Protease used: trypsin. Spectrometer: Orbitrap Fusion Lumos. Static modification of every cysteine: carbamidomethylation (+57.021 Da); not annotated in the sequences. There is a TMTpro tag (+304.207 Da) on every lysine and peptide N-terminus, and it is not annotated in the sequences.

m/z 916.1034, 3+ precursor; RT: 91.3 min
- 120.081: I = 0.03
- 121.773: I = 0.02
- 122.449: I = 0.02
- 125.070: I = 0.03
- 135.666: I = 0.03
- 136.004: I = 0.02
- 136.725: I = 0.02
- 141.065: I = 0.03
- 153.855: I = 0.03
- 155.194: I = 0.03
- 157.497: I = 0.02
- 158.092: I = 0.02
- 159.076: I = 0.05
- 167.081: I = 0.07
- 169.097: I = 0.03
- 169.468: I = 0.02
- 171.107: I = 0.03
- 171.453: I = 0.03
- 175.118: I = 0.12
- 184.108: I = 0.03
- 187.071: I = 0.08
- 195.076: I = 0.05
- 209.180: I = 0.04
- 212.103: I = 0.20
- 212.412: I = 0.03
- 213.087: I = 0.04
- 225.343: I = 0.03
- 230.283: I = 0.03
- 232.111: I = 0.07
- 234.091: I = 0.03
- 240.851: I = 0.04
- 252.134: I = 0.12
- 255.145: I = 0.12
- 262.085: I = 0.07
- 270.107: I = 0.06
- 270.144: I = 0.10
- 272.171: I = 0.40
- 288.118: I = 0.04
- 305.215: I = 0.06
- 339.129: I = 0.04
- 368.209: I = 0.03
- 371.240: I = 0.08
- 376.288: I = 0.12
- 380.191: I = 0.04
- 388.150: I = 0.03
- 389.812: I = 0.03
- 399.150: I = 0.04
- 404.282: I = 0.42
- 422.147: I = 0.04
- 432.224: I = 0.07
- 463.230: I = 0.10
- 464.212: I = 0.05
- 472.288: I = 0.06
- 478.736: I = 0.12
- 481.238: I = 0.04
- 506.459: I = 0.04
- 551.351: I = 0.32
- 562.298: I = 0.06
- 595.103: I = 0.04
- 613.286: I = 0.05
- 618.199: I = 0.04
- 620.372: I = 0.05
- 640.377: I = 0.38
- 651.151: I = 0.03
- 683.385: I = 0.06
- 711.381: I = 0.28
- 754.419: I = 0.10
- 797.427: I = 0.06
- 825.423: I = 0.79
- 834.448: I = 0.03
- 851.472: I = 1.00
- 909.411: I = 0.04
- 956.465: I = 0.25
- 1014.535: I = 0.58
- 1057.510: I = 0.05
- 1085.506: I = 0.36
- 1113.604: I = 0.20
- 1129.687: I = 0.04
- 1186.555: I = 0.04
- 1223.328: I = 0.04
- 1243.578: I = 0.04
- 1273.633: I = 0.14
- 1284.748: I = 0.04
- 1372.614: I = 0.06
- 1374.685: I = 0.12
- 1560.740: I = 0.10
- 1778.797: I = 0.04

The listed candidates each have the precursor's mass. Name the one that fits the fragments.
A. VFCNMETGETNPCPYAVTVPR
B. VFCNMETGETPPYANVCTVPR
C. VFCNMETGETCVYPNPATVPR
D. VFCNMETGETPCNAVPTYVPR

C
Ion matches (b and y): 16 for A, 16 for B, 21 for C and 15 for D.

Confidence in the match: very strong
Peak annotations: y1 = 175.12; y2 = 272.17; y3 = 371.24; y4 = 472.29; y6 = 640.38; y7 = 754.42; y8 = 851.47; y9 = 1014.54; y10 = 1113.60; y11 = 1273.63; y12 = 1374.69; y14 = 1560.74; b1 = 404.28; b2 = 551.35; b3 = 711.38; b4 = 825.42; b5 = 956.47; b6 = 1085.51; b7 = 1186.56; b8 = 1243.58; b9 = 1372.61; y1-NH3 = 158.09; y2-NH3 = 255.15; y8-NH3 = 834.45; a1 = 376.29; a3 = 683.39; a4 = 797.43; a6 = 1057.51; int TG-H2O = 141.07; int TG = 159.08; int PA = 169.10; int PN-CO = 184.11; int GE = 187.07; int PN = 212.10; int TC-CO = 234.09; int PAT-H2O = 252.13; int TC = 262.09; int ETG-H2O = 270.11; int PAT = 270.14; int ETG = 288.12; int PNPA = 380.19; int FCN = 422.15; int PNPAT = 481.24; immonium F = 120.08; tag ion = 305.22